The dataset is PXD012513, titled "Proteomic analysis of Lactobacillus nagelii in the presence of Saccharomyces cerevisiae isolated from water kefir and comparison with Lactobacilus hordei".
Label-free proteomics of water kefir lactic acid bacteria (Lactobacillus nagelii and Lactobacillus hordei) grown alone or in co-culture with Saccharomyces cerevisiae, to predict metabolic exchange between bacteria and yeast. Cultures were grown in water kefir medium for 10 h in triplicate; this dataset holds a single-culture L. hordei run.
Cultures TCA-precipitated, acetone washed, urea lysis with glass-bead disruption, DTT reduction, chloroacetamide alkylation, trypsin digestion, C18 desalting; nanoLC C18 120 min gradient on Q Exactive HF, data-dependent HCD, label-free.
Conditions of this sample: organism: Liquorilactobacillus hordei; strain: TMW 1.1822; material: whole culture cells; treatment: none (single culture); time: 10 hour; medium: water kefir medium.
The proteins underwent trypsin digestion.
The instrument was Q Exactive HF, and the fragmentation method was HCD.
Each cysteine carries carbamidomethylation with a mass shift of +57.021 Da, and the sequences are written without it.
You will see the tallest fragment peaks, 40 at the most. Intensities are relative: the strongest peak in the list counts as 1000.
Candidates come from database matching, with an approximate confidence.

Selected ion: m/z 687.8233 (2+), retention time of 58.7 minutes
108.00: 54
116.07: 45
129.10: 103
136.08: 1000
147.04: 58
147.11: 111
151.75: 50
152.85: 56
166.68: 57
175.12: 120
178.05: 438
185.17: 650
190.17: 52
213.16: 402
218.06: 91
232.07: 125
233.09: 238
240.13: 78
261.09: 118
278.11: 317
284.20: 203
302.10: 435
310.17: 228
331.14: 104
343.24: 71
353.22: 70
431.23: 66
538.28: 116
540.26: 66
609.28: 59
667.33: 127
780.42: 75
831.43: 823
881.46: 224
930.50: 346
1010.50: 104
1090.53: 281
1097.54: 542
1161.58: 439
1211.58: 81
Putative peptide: YNSETLEVEYK, probability 0.99
Modifications: none
Calculated monoisotopic mass: 1373.6351 Da
Matched intensity: 37%
Cleavages seen: 9 of 10
Taxon: Liquorilactobacillus hordei
Neutral mass: 1373.632 Da
Fragment annotation: 136.08 -> imm. Y; 1097.54 -> y9; 278.11 -> b2; 310.17 -> y2; 881.46 -> y7; 667.33 -> y5; 261.09 -> b2-NH3; 538.28 -> y4; 147.11 -> y1; 1010.50 -> y8; 129.10 -> y1-H2O; 1211.58 -> y10; 780.42 -> y6; 540.26 -> y9-H2O++